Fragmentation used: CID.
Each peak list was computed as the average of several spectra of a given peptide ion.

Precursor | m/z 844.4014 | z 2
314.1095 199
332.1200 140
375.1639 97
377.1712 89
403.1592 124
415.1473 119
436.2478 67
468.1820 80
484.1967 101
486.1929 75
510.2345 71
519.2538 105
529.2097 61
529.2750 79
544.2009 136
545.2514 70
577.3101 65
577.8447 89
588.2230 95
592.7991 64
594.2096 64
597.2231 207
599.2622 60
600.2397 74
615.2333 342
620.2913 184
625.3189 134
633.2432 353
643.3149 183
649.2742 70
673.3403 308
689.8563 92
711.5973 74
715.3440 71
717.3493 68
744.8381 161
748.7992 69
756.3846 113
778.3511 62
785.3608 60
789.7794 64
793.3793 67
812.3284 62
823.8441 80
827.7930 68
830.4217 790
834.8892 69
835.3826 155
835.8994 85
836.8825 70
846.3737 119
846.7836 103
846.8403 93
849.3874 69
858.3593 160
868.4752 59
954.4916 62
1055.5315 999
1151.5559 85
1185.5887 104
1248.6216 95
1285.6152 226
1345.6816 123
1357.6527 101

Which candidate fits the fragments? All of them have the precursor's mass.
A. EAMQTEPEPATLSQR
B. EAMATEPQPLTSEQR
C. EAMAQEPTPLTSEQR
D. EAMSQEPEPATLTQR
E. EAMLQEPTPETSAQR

B

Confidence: firm, 99%
Ion assignments: y9 (1055.53), y7 (830.42), b6 (633.24), b6-18 (615.23), y11 (1285.62), b3-18 (314.11), y5 (620.29), y11^2 (643.31), b8 (858.36), prec-18^2 (835.38), b3 (332.12), b4 (403.16), y4 (519.25), a4 (375.16), prec-17^2 (835.90), b5-18 (486.19), y6-18 (715.34), internal PQPL (436.25), y10^2 (592.80)